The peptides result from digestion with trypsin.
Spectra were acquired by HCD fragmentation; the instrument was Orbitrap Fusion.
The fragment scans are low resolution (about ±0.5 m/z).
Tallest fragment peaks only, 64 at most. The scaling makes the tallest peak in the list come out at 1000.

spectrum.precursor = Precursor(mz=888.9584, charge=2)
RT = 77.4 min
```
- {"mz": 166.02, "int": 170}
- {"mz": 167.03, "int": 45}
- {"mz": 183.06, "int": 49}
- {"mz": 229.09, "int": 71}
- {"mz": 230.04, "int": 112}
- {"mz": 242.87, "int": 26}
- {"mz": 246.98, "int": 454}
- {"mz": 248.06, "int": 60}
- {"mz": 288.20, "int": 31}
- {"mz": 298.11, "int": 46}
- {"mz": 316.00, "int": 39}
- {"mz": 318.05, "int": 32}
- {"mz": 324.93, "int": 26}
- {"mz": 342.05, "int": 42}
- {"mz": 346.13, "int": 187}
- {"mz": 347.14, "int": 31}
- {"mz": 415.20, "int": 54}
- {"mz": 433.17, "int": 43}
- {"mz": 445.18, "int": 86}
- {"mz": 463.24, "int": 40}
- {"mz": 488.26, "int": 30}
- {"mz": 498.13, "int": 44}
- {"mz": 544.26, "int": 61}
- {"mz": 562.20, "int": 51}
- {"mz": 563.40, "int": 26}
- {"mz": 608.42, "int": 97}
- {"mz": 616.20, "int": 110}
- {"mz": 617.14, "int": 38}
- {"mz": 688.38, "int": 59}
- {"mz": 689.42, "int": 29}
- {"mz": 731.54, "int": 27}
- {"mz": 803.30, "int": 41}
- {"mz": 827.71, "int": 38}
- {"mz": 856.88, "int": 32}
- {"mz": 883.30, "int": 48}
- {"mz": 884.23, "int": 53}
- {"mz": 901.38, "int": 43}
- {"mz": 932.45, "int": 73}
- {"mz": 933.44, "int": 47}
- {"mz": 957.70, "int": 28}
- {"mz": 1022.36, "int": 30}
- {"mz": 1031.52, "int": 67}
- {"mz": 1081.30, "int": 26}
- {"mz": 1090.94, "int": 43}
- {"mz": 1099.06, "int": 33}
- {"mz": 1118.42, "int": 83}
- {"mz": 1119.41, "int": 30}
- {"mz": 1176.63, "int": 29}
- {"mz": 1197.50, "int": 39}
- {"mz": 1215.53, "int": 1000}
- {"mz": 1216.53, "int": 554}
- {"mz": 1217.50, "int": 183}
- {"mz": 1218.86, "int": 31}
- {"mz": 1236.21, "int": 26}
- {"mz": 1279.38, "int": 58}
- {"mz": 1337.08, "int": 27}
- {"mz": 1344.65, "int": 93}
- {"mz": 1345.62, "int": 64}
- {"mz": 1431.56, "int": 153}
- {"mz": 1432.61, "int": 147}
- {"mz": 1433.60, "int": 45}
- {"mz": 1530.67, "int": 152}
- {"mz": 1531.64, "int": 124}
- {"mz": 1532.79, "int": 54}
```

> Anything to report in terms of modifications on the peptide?
Yes, the peptide is modified: oxidation on M2.

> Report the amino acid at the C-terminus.
That is arginine (R).

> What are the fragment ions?
288.20 (y2) | 488.26 (y4) | 688.38 (y6) | 803.30 (y7) | 932.45 (y8) | 1031.52 (y9) | 1118.42 (y10) | 1215.53 (y11) | 608.42 (y11++) | 1344.65 (y12) | 1431.56 (y13) | 1530.67 (y14) | 246.98 (b2) | 346.13 (b3) | 433.17 (b4) | 562.20 (b5) | 1197.50 (y11-H2O) | 229.09 (b2-H2O) | 230.04 (b2-NH3) | 415.20 (b4-H2O) | 544.26 (b5-H2O) | 318.05 (a3) | 689.42 (y6 isotope) | 933.44 (y8 isotope) | 1119.41 (y10 isotope) | 1216.53 (y11 isotope) | 1345.62 (y12 isotope) | 1432.61 (y13 isotope) | 1531.64 (y14 isotope)

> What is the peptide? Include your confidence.
VM[+15.9949]VSEPSVEDTVSILR
Est. probability: 99%

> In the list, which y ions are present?
y2, y4, y6, y7, y8, y9, y10, y11, y12, y13 and y14.